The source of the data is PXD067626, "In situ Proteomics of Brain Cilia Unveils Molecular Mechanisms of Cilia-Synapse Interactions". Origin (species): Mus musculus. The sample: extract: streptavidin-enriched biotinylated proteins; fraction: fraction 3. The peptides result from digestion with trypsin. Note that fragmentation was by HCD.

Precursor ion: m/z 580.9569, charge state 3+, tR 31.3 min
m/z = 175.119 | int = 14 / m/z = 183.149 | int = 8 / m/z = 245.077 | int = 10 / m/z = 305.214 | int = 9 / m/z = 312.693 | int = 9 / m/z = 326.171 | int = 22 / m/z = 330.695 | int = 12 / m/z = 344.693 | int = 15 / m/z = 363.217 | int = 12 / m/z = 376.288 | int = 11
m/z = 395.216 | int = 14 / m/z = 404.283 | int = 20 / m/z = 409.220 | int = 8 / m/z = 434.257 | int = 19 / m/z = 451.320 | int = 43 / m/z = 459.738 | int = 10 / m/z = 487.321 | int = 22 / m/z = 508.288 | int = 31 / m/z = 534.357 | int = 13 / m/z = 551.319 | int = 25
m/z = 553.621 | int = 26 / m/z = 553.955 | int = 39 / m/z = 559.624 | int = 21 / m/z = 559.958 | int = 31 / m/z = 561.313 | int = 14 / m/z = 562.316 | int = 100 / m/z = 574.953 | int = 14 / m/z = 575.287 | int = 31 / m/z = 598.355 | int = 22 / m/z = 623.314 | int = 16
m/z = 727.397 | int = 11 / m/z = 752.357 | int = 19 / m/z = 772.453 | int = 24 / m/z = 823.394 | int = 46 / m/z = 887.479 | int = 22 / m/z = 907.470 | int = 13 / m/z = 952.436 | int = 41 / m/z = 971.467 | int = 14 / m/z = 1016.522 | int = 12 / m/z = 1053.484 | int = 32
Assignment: [TMTpro]-VM[Oxidation]HTEAEDVSFR
Certainty: 0.99
Also possible: none
Calculated monoisotopic mass: 1739.8473 Da
Explained intensity: 46%
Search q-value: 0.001
Neutral mass: 1739.849 Da
Peptide ends: one end was not made by the enzyme
Fragment annotation:
m/z = 175.119 | int = 14 | ann = y1 / m/z = 183.149 | int = 8 | ann = none / m/z = 245.077 | int = 10 | ann = none / m/z = 305.214 | int = 9 | ann = tag ion / m/z = 312.693 | int = 9 | ann = none / m/z = 326.171 | int = 22 | ann = none / m/z = 330.695 | int = 12 | ann = none / m/z = 344.693 | int = 15 | ann = b3++ / m/z = 363.217 | int = 12 | ann = none / m/z = 376.288 | int = 11 | ann = a1
m/z = 395.216 | int = 14 | ann = b4++ / m/z = 404.283 | int = 20 | ann = b1 / m/z = 409.220 | int = 8 | ann = y3 / m/z = 434.257 | int = 19 | ann = none / m/z = 451.320 | int = 43 | ann = none / m/z = 459.738 | int = 10 | ann = b5++ / m/z = 487.321 | int = 22 | ann = b2-CH4SO / m/z = 508.288 | int = 31 | ann = y4 / m/z = 534.357 | int = 13 | ann = none / m/z = 551.319 | int = 25 | ann = b2
m/z = 553.621 | int = 26 | ann = none / m/z = 553.955 | int = 39 | ann = none / m/z = 559.624 | int = 21 | ann = parent-CH4SO+++ / m/z = 559.958 | int = 31 | ann = parent-CH4SO+++ iso1 / m/z = 561.313 | int = 14 | ann = none / m/z = 562.316 | int = 100 | ann = none / m/z = 574.953 | int = 14 | ann = parent-H2O+++ / m/z = 575.287 | int = 31 | ann = none / m/z = 598.355 | int = 22 | ann = none / m/z = 623.314 | int = 16 | ann = y5
m/z = 727.397 | int = 11 | ann = none / m/z = 752.357 | int = 19 | ann = y6 / m/z = 772.453 | int = 24 | ann = none / m/z = 823.394 | int = 46 | ann = y7 / m/z = 887.479 | int = 22 | ann = none / m/z = 907.470 | int = 13 | ann = none / m/z = 952.436 | int = 41 | ann = y8 / m/z = 971.467 | int = 14 | ann = none / m/z = 1016.522 | int = 12 | ann = none / m/z = 1053.484 | int = 32 | ann = y9